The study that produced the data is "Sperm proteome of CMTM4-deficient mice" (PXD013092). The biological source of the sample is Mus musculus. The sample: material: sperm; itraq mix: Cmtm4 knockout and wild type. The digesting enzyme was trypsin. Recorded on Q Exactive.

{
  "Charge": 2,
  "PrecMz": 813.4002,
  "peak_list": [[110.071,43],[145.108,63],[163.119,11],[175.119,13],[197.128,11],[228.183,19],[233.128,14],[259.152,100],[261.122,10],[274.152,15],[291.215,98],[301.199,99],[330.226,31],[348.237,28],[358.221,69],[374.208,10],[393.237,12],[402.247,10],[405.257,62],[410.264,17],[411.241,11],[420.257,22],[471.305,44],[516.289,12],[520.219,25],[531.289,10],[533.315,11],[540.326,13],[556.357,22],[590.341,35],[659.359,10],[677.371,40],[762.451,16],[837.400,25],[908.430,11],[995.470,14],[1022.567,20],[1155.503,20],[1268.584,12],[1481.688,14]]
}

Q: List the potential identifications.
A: (+144.10)-NVLC(+57.02)SAC(+57.02)SGQGGK(+144.10) (near certain)

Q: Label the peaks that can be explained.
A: 145.108 -> cleaved tag | 259.152 -> b1 | 291.215 -> y1 | 330.226 -> a2 | 348.237 -> y2 | 358.221 -> b2 | 405.257 -> y3 | 471.305 -> b3 | 516.289 -> y4-NH3 | 533.315 -> y4 | 590.341 -> y5 | 659.359 -> y6-H2O | 677.371 -> y6 | 837.400 -> y7 | 908.430 -> y8 | 995.470 -> y9 | 1155.503 -> y10 | 1268.584 -> y11

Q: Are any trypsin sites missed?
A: No, none.